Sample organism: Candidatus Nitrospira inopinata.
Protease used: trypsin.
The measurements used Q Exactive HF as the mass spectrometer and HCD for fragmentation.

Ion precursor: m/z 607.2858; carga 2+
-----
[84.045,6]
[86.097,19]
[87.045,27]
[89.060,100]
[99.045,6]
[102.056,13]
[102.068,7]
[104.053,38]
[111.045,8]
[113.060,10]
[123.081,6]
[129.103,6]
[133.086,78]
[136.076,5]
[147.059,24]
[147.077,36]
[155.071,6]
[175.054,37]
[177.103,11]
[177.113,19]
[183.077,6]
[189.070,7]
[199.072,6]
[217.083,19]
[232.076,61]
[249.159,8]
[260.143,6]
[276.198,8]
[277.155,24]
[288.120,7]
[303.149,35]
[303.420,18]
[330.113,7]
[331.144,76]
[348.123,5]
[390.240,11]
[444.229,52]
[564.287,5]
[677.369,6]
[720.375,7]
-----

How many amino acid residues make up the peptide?
Its length is 11 residues.

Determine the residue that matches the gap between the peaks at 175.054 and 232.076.
Gap: 57.022 | Match: glycine (G) | Residue mass: 57.021

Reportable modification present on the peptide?
Yes, it bears carbamylation on the N-terminus.

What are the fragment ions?
- y2 +AG, 147.08
- b1 +(carb)-M, 175.05
- b2 +G, 232.08
- b3 +V, 331.14
- b4 +L, 444.23
- b6 +YL, 720.38
- a1, 147.06
- a3, 303.15
- internal SE-H2O, 199.07
- internal SE, 217.08
- internal LY-CO, 249.16
- internal LY, 277.16
- internal SEA, 288.12
- internal MSE-H2O, 330.11
- internal MSE, 348.12
- internal LYL, 390.24
- imm(E-H2O), 84.05
- imm(L/I), 86.10
- imm(E), 102.06
- imm(M), 104.05
- imm(Y), 136.08

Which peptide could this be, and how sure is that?
(carb)-MGVLYLMSEAG
Est. probability: 90%
Other contenders: none found

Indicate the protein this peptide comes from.
Aspartate carbamoyltransferase (pyrB, A0A0S4KWV7), residues 296 to 306.

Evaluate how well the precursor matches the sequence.
With a calculated m/z of 607.2832, the error comes to +4.3 ppm.